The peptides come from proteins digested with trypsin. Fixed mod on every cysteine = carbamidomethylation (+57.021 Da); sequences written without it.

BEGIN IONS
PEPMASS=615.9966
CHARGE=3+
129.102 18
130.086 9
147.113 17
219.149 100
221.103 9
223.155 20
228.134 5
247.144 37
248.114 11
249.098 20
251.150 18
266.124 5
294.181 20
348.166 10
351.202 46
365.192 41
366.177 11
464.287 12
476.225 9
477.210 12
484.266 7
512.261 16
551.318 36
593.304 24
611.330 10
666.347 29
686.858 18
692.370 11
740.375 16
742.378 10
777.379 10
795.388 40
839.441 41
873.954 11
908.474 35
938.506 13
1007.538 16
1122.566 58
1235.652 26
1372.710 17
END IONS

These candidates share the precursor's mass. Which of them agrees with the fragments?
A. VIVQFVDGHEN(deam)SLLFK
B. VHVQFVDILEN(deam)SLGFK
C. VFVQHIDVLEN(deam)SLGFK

Option: C; peptide: VFVQHIDVLEN(deam)SLGFK. Matched ions (b and y): 3 for A, 12 for B and 18 for C.

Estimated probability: 99%
Peaks accounted for: y1-H2O = 129.10; y1-NH3 = 130.09; y1 = 147.11; a2 = 219.15; internal-HI-CO = 223.16; internal-VQ = 228.13; b2 = 247.14; internal-HI = 251.15; internal-QH = 266.12; y2 = 294.18; y3 = 351.20; internal-VQH = 365.19; internal-HID = 366.18; y4 = 464.29; internal-FVQH = 512.26; y5 = 551.32; b5 = 611.33; y6 = 666.35; y12++ = 686.86; y13-NH3++ = 742.38; y7-H2O = 777.38; y7 = 795.39; b7 = 839.44; y15++ = 873.95; y8 = 908.47; b8 = 938.51; y9 = 1007.54; y10 = 1122.57; y11 = 1235.65; y12 = 1372.71